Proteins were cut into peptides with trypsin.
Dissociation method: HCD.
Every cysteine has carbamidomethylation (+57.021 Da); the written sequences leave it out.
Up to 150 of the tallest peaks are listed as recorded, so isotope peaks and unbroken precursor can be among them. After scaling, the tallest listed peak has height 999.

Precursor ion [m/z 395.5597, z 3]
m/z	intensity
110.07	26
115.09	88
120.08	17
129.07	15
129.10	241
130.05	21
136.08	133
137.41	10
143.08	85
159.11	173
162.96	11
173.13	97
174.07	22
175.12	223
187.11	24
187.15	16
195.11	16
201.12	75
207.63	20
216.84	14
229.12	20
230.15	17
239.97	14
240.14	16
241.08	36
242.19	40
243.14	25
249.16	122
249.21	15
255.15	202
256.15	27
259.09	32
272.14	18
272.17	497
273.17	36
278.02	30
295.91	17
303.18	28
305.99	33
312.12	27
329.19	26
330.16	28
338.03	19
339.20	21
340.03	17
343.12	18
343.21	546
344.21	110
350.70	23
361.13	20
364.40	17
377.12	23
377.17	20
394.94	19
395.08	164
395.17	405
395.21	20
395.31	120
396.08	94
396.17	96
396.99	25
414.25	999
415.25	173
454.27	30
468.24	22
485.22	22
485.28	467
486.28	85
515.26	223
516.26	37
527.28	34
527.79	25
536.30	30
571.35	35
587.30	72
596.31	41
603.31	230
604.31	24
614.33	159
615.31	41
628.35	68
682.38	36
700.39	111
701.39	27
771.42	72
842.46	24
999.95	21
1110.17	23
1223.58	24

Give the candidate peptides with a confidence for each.
LKTVEEAAAPR (0.99)

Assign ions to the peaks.
175.12 y1 +R, 272.17 y2 +P, 343.21 y3 +A, 414.25 y4 +A, 207.63 y4^2, 485.28 y5 +A, 243.14 y5^2, 614.33 y6 +E, 536.30 y10^2, 242.19 b2 +LK, 571.35 b5 +TVE, 700.39 b6 +E, 350.70 b6^2, 771.42 b7 +A, 842.46 b8 +A, 255.15 y2-NH3, 596.31 y6-H2O, 527.28 y10-H2O^2, 682.38 b6-H2O, 115.09 int. AA-CO, 143.08 int. AA, 173.13 int. TV-CO, 201.12 int. TV, 229.12 int. VE, 230.15 int. KT, 240.14 int. AAP, 241.08 int. EE-H2O, 259.09 int. EE, 330.16 int. TVE, 256.15 y2-NH3 13C, 273.17 y2 13C, 344.21 y3 13C, 415.25 y4 13C, 701.39 b6 13C

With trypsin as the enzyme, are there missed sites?
missed=1; after K2.

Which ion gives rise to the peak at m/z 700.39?
m/z: 700.39 | Ion: b6 | Description: the first 6 residues (LKTVEE), charge 1+